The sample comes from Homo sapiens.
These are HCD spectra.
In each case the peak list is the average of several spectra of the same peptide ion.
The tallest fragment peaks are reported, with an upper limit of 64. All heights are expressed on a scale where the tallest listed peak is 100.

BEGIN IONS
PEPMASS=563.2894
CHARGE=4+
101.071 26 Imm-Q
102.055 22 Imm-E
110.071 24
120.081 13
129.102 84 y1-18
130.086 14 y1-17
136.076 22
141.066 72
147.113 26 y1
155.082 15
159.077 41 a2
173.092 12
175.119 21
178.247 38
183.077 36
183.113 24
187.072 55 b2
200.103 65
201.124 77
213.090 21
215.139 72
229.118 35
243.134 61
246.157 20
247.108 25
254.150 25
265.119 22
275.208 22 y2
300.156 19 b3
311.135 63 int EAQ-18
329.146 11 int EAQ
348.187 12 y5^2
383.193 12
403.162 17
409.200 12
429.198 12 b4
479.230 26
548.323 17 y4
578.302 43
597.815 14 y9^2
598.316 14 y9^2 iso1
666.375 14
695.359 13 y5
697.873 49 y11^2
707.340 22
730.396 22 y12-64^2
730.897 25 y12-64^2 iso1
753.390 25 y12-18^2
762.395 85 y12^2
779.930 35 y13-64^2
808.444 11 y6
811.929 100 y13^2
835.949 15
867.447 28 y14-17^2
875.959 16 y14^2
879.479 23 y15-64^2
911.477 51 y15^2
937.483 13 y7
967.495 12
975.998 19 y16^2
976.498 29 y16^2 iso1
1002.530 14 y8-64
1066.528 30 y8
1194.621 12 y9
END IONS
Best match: ADLEAQVESLKEELM[+15.9949]C[+57.0215]LKK [confident]
Formula: C95H164N24O34S2; Bond coverage: 15 of 18; Residues whose order the peaks leave open: A1-D2, S9-L10, C16-L17